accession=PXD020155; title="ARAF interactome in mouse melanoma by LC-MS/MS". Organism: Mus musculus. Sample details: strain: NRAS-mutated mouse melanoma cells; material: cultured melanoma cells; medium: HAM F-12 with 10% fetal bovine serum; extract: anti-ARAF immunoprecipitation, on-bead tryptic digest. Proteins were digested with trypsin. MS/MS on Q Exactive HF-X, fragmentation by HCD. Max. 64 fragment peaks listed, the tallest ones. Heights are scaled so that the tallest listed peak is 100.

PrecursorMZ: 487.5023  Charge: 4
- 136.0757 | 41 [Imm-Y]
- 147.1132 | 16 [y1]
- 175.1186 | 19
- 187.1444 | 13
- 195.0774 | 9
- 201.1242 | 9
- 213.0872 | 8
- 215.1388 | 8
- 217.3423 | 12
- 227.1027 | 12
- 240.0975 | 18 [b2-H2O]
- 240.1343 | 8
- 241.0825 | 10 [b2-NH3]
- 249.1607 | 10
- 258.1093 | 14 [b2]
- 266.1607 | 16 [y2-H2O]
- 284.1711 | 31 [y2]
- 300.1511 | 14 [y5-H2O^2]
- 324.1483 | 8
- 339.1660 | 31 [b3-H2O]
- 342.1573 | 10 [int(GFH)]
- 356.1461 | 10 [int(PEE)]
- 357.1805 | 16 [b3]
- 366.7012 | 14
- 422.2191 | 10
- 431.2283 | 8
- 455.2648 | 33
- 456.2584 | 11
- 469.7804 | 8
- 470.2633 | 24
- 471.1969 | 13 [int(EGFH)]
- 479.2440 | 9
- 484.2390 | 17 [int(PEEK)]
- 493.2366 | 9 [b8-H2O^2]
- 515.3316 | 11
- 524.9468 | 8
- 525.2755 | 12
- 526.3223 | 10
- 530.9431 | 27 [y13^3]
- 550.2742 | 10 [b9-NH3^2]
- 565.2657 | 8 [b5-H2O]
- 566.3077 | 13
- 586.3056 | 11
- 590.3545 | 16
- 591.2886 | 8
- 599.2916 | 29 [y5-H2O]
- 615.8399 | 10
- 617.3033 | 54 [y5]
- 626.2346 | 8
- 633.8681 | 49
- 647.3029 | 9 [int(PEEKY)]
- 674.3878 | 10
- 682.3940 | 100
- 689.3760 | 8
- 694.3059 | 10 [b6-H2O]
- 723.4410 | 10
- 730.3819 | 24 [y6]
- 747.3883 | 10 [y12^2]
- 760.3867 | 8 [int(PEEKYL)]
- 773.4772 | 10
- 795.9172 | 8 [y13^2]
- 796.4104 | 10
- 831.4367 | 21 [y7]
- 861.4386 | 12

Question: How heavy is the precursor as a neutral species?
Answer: First m/z − 1.00728, then × 4: 1945.980 Da.

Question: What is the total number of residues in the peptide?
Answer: 16 residues in total.

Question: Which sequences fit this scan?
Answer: QEVPEEKYLTLEGFHK (confident)

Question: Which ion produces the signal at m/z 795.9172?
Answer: You are looking at y13^2 at m/z 795.9172, which corresponds to the last 13 residues (PEEKYLTLEGFHK), charge 2+.